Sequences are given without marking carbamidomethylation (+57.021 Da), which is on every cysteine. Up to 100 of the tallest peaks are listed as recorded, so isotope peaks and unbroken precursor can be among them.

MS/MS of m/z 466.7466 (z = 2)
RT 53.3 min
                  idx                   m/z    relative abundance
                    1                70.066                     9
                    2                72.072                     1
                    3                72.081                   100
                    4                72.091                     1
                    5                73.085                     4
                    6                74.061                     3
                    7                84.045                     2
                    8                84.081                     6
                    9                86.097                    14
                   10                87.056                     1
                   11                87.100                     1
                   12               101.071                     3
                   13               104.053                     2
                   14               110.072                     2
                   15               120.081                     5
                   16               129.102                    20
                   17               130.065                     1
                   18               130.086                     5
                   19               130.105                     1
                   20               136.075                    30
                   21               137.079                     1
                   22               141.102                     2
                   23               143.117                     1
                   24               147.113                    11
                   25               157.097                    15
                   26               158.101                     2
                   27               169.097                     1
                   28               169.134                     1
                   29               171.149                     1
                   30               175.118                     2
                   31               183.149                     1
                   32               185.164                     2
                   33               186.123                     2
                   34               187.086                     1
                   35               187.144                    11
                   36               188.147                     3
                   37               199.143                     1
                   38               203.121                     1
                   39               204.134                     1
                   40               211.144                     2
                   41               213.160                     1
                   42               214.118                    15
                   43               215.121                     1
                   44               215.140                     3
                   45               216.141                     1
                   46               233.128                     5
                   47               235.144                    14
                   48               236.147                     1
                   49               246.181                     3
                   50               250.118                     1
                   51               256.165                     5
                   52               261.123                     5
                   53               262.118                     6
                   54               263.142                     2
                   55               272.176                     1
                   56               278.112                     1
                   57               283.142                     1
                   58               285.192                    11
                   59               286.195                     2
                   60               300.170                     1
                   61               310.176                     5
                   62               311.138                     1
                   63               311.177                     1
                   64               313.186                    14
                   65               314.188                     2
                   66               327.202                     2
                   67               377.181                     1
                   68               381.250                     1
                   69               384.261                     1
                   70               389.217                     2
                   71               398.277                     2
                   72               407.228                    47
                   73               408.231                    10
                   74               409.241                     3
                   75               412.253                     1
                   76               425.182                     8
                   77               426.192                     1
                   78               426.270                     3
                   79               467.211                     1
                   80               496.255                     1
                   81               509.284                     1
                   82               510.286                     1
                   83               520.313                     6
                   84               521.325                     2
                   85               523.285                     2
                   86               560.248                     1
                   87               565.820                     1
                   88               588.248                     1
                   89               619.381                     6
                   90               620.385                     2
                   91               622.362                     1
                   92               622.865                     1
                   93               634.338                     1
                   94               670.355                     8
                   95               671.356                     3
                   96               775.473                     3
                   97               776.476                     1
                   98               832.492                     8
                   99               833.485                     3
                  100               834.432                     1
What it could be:
#1 VYFNYVK (prob. 0.95)
Mods: none; Elemental formula: C47H65N9O11; Calculated mass: 931.4804 Da; Mass error: -1.8 ppm; Species: Segatella baroniae; Observed mass: 931.479 Da
Fragment assignments: 147.113: y1 | 246.181: y2 | 409.241: y3 | 523.285: y4 | 670.355: y5 | 263.142: b2 | 129.102: y1-H2O | 130.086: y1-NH3 | 235.144: a2 | 250.118: NY-CO internal | 262.118: FN internal | 278.112: NY internal | 283.142: YF-CO internal | 311.138: YF internal | 377.181: NYV internal | 425.182: YFN internal | 588.248: YFNY internal | 72.081: imm V | 84.081: imm K-NH3 | 87.056: imm N | 120.081: imm F | 136.075: imm Y | 73.085: imm V M+1 | 130.105: y1-H2O M+1 | 137.079: imm Y M+1 | 236.147: a2 M+1 | 671.356: y5 M+1
Probably co-isolated: VGGVVIPYK, charge 2, m/z 466.28; its peaks: 157.097: b2 | 214.118: b3 | 310.176: y2 | 313.186: b4 | 407.228: y3 | 412.253: b5 | 520.313: y4 | 619.381: y5 | 775.473: y7 | 832.492: y8

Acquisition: Source species: Segatella baroniae B14. Sample conditions: strain: B14; material: cells; medium: M2-B. The proteins had been digested by trypsin. Spectra were acquired by HCD fragmentation; the instrument was Q Exactive HF.